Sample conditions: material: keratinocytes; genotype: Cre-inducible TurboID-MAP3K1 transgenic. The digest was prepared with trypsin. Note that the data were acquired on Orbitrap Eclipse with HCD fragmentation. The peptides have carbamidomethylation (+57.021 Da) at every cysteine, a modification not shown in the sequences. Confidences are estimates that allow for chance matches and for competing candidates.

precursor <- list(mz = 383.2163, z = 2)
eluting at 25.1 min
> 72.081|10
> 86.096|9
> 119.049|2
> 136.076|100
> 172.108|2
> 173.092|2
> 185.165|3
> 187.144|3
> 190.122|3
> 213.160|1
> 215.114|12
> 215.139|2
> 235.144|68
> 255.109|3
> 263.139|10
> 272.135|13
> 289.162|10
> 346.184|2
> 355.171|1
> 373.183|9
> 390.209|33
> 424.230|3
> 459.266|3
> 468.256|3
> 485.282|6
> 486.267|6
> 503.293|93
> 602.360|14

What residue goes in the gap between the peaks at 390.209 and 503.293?
gap=113.084; residue=leucine or isoleucine (L/I); residue mass=113.084

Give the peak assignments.
289.162 = y3 | 390.209 = y4 | 503.293 = y5 | 263.139 = b2 | 215.114 = y2-NH3 | 272.135 = y3-NH3 | 373.183 = y4-NH3 | 485.282 = y5-H2O | 486.267 = y5-NH3 | 459.266 = b4-H2O | 235.144 = a2 | 187.144 = internal IT-CO | 215.139 = internal IT | 72.081 = immonium V | 86.096 = immonium L/I | 136.076 = immonium Y

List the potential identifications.
VYITGGR (prob. 0.90)